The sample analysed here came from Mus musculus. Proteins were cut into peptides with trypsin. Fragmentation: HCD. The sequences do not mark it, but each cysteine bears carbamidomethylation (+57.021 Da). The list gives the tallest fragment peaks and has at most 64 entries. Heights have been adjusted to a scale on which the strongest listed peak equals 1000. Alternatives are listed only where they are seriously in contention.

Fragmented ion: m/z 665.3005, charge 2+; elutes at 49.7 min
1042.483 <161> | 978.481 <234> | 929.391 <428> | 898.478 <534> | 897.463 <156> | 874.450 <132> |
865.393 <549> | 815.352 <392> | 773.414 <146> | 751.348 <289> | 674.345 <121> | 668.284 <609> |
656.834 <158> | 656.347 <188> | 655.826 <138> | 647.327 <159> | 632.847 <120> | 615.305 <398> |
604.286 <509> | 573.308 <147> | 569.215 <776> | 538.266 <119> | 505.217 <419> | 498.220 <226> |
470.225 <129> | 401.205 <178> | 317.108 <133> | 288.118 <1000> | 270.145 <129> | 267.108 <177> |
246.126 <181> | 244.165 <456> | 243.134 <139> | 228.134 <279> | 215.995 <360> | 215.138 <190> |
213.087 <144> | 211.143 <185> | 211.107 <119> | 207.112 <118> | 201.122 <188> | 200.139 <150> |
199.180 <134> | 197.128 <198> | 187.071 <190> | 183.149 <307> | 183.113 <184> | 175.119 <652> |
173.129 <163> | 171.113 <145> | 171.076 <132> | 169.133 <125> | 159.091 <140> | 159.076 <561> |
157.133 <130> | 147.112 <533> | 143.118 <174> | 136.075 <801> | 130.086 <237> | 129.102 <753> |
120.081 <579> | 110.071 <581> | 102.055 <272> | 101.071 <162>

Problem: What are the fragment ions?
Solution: {"102.06": "imm. E", "120.08": "imm. F", "159.08": "b2+", "175.12": "y1+", "288.12": "b3+", "401.21": "b4+", "498.22": "b5-NH3+", "505.22": "y4-CH4SO+", "569.22": "y4+", "604.29": "y5-CH4SO+", "668.28": "y5+", "815.35": "y6+", "865.39": "y7-CH4SO+", "929.39": "y7+", "978.48": "y8-CH4SO+", "1042.48": "y8+"}

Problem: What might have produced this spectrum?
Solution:
  TGELNFVSCM(ox)R	99%